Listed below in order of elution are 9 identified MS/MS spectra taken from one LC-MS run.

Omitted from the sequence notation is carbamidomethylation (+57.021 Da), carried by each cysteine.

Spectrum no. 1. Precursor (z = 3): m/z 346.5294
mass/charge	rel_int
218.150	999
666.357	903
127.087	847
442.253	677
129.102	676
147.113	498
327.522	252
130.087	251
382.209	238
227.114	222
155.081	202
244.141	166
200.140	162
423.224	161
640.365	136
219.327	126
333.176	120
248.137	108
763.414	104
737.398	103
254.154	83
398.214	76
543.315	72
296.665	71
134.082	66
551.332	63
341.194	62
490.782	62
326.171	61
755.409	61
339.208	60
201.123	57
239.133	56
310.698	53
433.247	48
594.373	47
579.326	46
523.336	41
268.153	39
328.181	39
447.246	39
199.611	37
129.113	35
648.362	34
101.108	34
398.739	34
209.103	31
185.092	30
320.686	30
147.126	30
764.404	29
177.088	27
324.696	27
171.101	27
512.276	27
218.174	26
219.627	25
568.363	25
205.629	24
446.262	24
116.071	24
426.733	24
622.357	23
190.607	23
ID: GPSRPPLDAK
P(correct): 99%
Molecular formula: C45H76N14O14; Precursor mass error: -0.2 ppm; Bonds covered: 9 of 9; Source protein: DNA dC->dU-editing enzyme APOBEC-3G (APOBEC3G, Q9HC16)
Peak identities: 147.113: y1; 218.150: y2; 333.176: y3; 446.262: y4; 543.315: y5; 640.365: y6; 320.686: y6(2+); 398.739: y7(2+); 442.253: y8(2+); 490.782: y9(2+); 327.522: y9(3+); 155.081: b2; 398.214: b4; 199.611: b4(2+); 248.137: b5(2+); 296.665: b6(2+); 129.102: y1-H2O; 130.087: y1-NH3; 200.140: y2-H2O; 201.123: y2-NH3; 622.357: y6-H2O; 433.247: y8-H2O(2+); 190.607: b4-H2O(2+); 239.133: b5-H2O(2+); 127.087: a2; 185.092: int PS; 244.141: int SR; 326.171: int PLD; 341.194: int PSR; 423.224: int PPLD; 101.108: immonium K; 129.113: immonium R

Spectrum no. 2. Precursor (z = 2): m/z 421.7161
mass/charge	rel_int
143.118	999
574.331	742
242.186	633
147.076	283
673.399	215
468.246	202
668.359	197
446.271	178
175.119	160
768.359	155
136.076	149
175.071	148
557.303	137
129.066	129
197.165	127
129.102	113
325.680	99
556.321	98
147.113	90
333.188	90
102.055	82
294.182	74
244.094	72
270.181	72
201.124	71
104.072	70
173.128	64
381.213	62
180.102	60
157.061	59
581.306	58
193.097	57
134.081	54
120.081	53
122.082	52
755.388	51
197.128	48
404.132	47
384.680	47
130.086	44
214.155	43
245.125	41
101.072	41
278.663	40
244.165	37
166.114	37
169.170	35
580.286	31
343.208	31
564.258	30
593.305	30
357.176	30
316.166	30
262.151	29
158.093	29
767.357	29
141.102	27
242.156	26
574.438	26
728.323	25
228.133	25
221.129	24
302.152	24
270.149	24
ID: SSSISSFK
P(correct): 99%
Molecular formula: C36H59N9O14; Precursor mass error: -0.6 ppm; Bonds covered: 6 of 7; Source protein: Plastin-2 (LCP1, P13796)
Peak identities: 147.113: y1; 294.182: y2; 381.213: y3; 468.246: y4; 668.359: y6; 755.388: y7; 175.071: b2; 129.102: y1-H2O; 130.086: y1-NH3; 325.680: y6-H2O(2+); 157.061: b2-H2O; 244.094: b3-H2O; 357.176: b4-H2O; 147.076: a2; 120.081: immonium F

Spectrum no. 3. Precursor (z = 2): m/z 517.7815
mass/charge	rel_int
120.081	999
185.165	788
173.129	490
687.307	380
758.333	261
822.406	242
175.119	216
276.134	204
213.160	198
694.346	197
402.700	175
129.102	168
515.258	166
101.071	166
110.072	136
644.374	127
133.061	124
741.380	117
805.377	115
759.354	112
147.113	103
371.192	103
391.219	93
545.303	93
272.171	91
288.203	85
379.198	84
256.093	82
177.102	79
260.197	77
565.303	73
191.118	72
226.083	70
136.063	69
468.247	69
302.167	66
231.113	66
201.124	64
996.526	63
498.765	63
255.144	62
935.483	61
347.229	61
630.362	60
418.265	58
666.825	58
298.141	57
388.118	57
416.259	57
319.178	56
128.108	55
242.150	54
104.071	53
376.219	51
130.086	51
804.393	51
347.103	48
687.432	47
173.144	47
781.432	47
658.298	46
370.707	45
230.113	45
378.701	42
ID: VLQEM(ox)ASLK
P(correct): 99%
Molecular formula: C44H79N11O15S; Precursor mass error: +0.6 ppm; Bonds covered: 8 of 8; Source protein: Putative ATP-dependent RNA helicase DHX57 (DHX57, Q6P158)
Peak identities: 147.113: y1; 260.197: y2; 347.229: y3; 418.265: y4; 565.303: y5; 694.346: y6; 822.406: y7; 935.483: y8; 468.247: y8(2+); 213.160: b2; 129.102: y1-H2O; 130.086: y1-NH3; 201.124: y4-NH3(2+); 804.393: y7-H2O; 805.377: y7-NH3; 402.700: y7-H2O(2+); 758.333: b7-NH3; 185.165: a2; 371.192: int LQE; 101.071: immonium Q

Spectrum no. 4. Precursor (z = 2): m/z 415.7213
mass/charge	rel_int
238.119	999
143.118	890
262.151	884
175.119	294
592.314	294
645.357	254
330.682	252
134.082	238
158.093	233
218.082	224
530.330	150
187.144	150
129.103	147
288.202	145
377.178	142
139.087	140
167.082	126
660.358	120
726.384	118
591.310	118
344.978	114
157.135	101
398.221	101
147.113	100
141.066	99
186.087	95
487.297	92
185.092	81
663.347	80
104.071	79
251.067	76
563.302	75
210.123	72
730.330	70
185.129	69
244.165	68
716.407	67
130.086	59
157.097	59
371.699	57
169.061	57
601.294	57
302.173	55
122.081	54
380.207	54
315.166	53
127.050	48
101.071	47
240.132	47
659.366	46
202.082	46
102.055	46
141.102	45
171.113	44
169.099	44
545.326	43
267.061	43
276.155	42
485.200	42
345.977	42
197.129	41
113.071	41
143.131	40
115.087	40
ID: NADIELR
P(correct): 90%
Molecular formula: C34H59N11O13; Precursor mass error: -1.6 ppm; Bonds covered: 4 of 6; Source protein: Nuclear factor of activated T-cells, cytoplasmic 2 (NFATC2, Q13469)
Peak identities: 175.119: y1; 288.202: y2; 530.330: y4; 645.357: y5; 186.087: b2; 169.061: b2-NH3; 158.093: a2; 102.055: immonium E

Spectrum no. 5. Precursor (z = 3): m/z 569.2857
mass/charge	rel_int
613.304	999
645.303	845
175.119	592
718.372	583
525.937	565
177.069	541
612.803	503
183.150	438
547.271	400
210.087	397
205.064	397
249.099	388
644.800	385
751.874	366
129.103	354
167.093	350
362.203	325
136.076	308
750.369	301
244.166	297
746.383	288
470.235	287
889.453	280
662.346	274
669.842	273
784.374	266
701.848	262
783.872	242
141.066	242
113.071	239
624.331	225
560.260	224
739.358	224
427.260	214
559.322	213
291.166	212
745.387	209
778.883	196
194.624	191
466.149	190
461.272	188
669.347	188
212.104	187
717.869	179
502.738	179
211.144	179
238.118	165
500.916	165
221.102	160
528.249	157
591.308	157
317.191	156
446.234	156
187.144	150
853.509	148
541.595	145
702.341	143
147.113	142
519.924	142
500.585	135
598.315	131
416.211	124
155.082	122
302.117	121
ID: LPSAQTPNGTDYVASGK
P(correct): 90%
Molecular formula: C73H116N20O27; Precursor mass error: +2.0 ppm; Bonds covered: 8 of 16; Source protein: Protein PRRC2C (PRRC2C, Q9Y520)
Peak identities: 147.113: y1; 291.166: y3; 362.203: y4; 461.272: y5; 624.331: y6; 739.358: y7; 211.144: b2; 598.315: b6; 129.103: y1-H2O; 183.150: a2; 136.076: immonium Y

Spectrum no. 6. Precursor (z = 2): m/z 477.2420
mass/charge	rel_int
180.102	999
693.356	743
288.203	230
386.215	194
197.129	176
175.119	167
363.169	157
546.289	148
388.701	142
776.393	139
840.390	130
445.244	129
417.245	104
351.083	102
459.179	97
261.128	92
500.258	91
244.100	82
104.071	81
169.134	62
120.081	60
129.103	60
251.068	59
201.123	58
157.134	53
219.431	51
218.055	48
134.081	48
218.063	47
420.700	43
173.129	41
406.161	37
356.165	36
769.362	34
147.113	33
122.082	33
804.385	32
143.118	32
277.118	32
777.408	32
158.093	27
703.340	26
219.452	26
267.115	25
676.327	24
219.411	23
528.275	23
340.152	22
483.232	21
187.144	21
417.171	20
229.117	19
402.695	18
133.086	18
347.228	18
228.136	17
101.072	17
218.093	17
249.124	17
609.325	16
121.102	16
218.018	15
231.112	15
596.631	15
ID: LM(ox)FEELR
P(correct): 99%
Molecular formula: C42H68N10O13S; Precursor mass error: +0.7 ppm; Bonds covered: 6 of 6; Source protein: RNA-splicing ligase RtcB homolog (RTCB, Q9Y3I0)
Peak identities: 175.119: y1; 288.203: y2; 417.245: y3; 546.289: y4; 693.356: y5; 840.390: y6; 420.700: y6(2+); 261.128: b2; 158.093: y1-NH3; 528.275: y4-H2O; 676.327: y5-NH3; 776.393: y6-CH4SO; 388.701: y6-CH4SO(2+); 197.129: b2-CH4SO; 445.244: precursor-CH4SO(2+); 406.161: int FEE; 120.081: immonium F

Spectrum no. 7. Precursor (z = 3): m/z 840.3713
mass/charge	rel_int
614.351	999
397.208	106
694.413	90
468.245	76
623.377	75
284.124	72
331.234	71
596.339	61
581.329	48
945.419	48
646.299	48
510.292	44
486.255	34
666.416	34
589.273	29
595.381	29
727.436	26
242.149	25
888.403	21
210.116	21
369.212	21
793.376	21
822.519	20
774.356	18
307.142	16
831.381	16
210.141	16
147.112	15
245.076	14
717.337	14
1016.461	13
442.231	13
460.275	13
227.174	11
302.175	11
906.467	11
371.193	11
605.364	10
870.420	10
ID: LQEALDAEM(ox)LEDEAGGGGAGPGGACK
P(correct): 90%
Molecular formula: C101H163N29O42S2; Precursor mass error: -1.2 ppm; Bonds covered: 14 of 25; Source protein: Heterogeneous nuclear ribonucleoprotein U-like protein 2 (HNRNPUL2, Q1KMD3)
Peak identities: 147.112: y1; 307.142: y2; 589.273: y6; 646.299: y7; 717.337: y8; 774.356: y9; 831.381: y10; 888.403: y11; 945.419: y12; 1016.461: y13; 242.149: b2; 371.193: b3; 442.231: b4; 870.420: b8

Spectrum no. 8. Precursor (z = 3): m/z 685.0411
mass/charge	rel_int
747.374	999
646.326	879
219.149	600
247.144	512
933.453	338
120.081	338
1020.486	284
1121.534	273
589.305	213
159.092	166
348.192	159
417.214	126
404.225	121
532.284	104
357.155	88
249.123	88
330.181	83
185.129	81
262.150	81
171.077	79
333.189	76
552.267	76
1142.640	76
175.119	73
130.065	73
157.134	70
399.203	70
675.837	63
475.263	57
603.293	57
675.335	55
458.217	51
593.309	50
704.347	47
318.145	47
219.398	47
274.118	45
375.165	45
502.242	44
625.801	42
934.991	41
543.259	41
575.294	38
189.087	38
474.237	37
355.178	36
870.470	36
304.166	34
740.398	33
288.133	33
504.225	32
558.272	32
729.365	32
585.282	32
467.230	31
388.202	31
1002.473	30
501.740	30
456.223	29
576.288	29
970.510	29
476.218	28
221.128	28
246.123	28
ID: LAEFLAEHPNVTLTISAAR
P(correct): 90%
Molecular formula: C92H149N25O28; Precursor mass error: +0.5 ppm; Bonds covered: 7 of 18; Source protein: DNA dC->dU-editing enzyme APOBEC-3F (APOBEC3F, Q8IUX4)
Peak identities: 175.119: y1; 404.225: y4; 1142.640: y11; 740.398: y14(2+); 870.470: y16(2+); 934.991: y17(2+); 970.510: y18(2+); 185.129: b2; 157.134: a2; 120.081: immonium F
Likely interfering peptide: VFTSWTGGGAAASR [z=2] - 247.144: b2; 262.150: y2; 333.189: y3; 348.192: b3; 475.263: y5; 532.284: y6; 589.305: y7; 646.326: y8; 747.374: y9; 933.453: y10; 1020.486: y11; 1121.534: y12

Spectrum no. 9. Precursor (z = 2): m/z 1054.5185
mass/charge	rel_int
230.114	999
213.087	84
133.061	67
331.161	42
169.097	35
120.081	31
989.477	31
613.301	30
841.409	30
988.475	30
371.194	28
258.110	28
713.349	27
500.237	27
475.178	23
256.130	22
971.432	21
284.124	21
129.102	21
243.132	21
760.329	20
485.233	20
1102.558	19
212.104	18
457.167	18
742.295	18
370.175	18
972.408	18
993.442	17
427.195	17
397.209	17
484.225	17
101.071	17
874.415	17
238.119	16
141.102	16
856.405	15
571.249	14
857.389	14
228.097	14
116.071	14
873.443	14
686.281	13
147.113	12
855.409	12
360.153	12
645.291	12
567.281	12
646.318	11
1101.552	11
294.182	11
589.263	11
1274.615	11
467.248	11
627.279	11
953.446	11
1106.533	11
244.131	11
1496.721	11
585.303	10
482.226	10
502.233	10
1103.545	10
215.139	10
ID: LEQEILEFINDNNNQFK
P(correct): 90%
Molecular formula: C93H142N24O32; Precursor mass error: +0.1 ppm; Bonds covered: 7 of 16; Source protein: R3H domain-containing protein 2 (R3HDM2, Q9Y2K5)
Peak identities: 147.113: y1; 294.182: y2; 993.442: y8; 1106.533: y9; 243.132: b2; 371.194: b3; 500.237: b4; 129.102: y1-H2O; 482.226: b4-H2O; 215.139: a2; 101.071: immonium Q; 120.081: immonium F

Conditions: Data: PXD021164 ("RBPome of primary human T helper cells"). The sample material stems from Homo sapiens. The study maps RNA-binding proteins (the RBPome) of primary T helper cells by UV crosslinking followed by oligo-dT RNA interactome capture and orthogonal organic phase separation. This human RNA interactome capture subset compares UV-crosslinked with non-crosslinked CD4+ T cell blasts cultured under TH0 conditions from separate donors, plus one induced regulatory T cell sample. The sample: material: induced regulatory CD4+ T cells; treatment: UV crosslinking; extract: oligo-dT RNA interactome capture eluate, RNase treated. The proteins had been digested by trypsin. Acquisition details: instrument Q Exactive HF, fragmentation HCD.